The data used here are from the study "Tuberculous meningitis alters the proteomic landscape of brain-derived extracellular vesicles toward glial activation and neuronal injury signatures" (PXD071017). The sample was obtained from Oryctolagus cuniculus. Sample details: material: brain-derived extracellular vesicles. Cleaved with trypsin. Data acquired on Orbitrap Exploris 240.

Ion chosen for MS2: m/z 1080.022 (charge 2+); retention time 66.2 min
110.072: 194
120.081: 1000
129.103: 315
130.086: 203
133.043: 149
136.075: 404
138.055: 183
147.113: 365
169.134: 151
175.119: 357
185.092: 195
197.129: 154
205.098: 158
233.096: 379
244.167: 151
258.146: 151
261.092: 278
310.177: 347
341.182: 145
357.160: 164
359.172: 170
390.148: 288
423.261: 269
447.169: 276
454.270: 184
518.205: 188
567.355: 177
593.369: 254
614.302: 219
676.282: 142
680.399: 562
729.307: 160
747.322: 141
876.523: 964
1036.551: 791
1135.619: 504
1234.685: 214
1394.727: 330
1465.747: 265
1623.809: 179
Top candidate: EMFGAGTAC[+57.0215]VVC[+57.0215]PVSGILYK 99%
Elemental formula: C95H151N23O28S3; Calculated mass: 2158.0261 Da; Bonds covered: 13 of 19; Source protein: Branched-chain-amino-acid aminotransferase (BCAT1, A0A5F9CJ60); Species: Oryctolagus cuniculus; Neutral mass: 2158.029 Da
Peak identities:
- imm F, 120.081
- y1-H2O, 129.103
- y1-NH3, 130.086
- imm C(cam), 133.043
- imm Y, 136.075
- y1, 147.113
- internal-PV-CO, 169.134
- internal-PV, 197.129
- internal-FG, 205.098
- a2, 233.096
- internal-SGI, 258.146
- b2, 261.092
- y2, 310.177
- internal-PVSG, 341.182
- internal-VC[+57.0215]P, 357.160
- b3-H2O, 390.148
- y3, 423.261
- b4-H2O, 447.169
- internal-PVSGI, 454.270
- b5-H2O, 518.205
- internal-PVSGIL, 567.355
- y5, 593.369
- b7-H2O, 676.282
- y6, 680.399
- b8-H2O, 747.322
- y8, 876.523
- y9, 1036.551
- y10, 1135.619
- y11, 1234.685
- y12, 1394.727
- y13, 1465.747
- y15, 1623.809